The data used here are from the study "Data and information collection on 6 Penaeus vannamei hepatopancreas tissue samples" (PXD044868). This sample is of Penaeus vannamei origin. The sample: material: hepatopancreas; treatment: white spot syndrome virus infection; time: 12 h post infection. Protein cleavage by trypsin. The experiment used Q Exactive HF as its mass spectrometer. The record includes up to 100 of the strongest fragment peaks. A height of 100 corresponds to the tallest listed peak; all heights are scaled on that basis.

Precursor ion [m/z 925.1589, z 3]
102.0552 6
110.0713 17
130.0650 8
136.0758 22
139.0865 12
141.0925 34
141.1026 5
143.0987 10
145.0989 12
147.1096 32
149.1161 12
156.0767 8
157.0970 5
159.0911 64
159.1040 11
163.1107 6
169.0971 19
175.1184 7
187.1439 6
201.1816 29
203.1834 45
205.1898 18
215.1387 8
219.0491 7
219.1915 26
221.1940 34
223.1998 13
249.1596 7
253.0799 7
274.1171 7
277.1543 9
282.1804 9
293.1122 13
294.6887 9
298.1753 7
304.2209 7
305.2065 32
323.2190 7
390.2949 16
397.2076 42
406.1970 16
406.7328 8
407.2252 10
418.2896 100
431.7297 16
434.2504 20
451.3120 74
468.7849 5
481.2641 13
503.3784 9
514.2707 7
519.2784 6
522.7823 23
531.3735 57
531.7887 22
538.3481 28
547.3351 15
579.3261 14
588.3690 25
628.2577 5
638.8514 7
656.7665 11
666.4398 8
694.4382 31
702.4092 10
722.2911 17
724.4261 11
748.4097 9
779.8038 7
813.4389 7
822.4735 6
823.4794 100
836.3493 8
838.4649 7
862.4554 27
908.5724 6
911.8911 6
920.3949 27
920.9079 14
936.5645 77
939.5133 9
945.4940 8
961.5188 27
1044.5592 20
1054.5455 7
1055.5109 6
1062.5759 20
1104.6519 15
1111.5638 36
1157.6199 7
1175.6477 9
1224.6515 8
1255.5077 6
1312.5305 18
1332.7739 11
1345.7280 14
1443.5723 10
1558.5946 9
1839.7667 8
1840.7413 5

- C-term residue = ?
  Lysine, symbol K.

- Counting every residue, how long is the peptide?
  A total of 19 residues.

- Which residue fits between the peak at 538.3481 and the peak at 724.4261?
  Gap: 186.0780 | Match: tryptophan (W) | Residue mass: 186.0793

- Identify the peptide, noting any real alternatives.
  [+304.2054]-EISNNVTITSWLGDTNWSK[+304.2054] (near certain)

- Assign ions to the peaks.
  y1: 451.31
W immonium: 159.09
y7: 1111.56
y2: 538.35
b5: 862.46
b6: 961.52
b1: 434.25
b7-H2O: 1044.56
b7: 1062.58
b2: 547.34
b10-H2O: 1345.73
y3: 724.43
y5: 939.51
b4: 748.41
b8: 1175.65
y8: 1224.65
y4: 838.46
y6: 1054.55
E immonium: 102.06